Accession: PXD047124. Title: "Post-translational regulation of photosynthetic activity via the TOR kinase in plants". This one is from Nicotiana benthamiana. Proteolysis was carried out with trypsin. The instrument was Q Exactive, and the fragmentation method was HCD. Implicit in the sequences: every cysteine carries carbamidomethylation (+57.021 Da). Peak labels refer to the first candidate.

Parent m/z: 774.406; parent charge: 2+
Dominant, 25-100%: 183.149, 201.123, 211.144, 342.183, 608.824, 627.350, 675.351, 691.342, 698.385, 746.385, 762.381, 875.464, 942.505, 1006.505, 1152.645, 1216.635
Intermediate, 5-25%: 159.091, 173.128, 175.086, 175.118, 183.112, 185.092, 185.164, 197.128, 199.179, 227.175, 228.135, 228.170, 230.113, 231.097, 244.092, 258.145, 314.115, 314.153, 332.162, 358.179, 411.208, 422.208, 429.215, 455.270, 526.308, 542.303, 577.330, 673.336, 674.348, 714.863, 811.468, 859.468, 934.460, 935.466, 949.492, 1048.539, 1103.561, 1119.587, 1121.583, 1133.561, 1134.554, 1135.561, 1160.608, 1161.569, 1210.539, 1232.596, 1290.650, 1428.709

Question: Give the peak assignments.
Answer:
mz,ion
422.208,y3 +M[Oxidation]QK
691.342,y6 +PTA
762.381,y7 +A
875.464,y8 +I
1006.505,y9 +M
1119.587,y10 +I
1216.635,y11 +P
608.824,y11(2+)
674.348,y12(2+) +M
201.123,b2 +IS
332.162,b3 +M
429.215,b4 +P
542.303,b5 +I
673.336,b6 +M
258.145,y2-NH3
698.385,y7-CH4SO
811.468,y8-CH4SO
942.505,y9-CH4SO
1152.645,y11-CH4SO
183.112,b2-H2O
314.153,b3-H2O
411.208,b4-H2O
173.128,a2
183.149,int. PI-CO
211.144,int. PI
342.183,int. MPI
455.270,int. PIMI
526.308,int. PIMIA

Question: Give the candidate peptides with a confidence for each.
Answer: {"ISMPIMIAPTAM[Oxidation]QK": 0.99}

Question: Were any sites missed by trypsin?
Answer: It has none.